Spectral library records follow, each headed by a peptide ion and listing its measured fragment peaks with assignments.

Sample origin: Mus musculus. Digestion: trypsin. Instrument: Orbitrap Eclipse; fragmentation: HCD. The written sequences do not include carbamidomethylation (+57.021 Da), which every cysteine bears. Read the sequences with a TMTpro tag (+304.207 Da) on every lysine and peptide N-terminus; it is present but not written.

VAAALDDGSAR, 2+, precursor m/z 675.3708
"110.108","1" / "112.715","2" / "115.908","2" / "116.071","2"
"117.305","2" / "146.828","2" / "147.774","2" / "153.468","2"
"158.092","5" y1-NH3 / "175.119","15" y1 / "177.189","3" / "181.455","2"
"181.597","24" / "184.405","2" / "185.838","2" / "192.789","2"
"198.111","2" / "203.247","2" / "229.129","4" y2-NH3 / "230.170","6"
"239.480","2" / "246.156","3" y2 / "246.298","3" / "305.214","9" intact tag
"334.208","2" / "372.199","4" y4-H2O / "373.183","4" y4-NH3 / "376.288","13" a1
"390.210","100" y4 / "398.520","3" / "404.283","28" b1 / "418.298","4"
"460.166","3" / "475.319","11" b2 / "505.237","50" y5 / "546.357","15" b3
"547.340","6" / "564.369","5" / "595.151","3" / "617.394","15" b4
"620.265","4" y6 / "647.405","6" / "666.366","4" p-H2O²⁺ / "730.479","5" b5
"804.385","3" y8 / "845.504","15" b6 / "875.420","7" y9 / "946.458","24" y10
"960.529","11" b7 / "1033.218","2" / "1045.527","6" / "1102.728","3"
"1117.566","3" / "1120.567","3" / "1171.582","4" / "1172.578","4"
"1174.590","5" / "1177.591","5" / "1188.596","16" / "1189.597","28"
"1191.606","27" / "1192.607","31" / "1194.617","39" / "1195.615","44"
"1219.595","3" / "1223.607","4"
Confidence in the match: very strong, 99%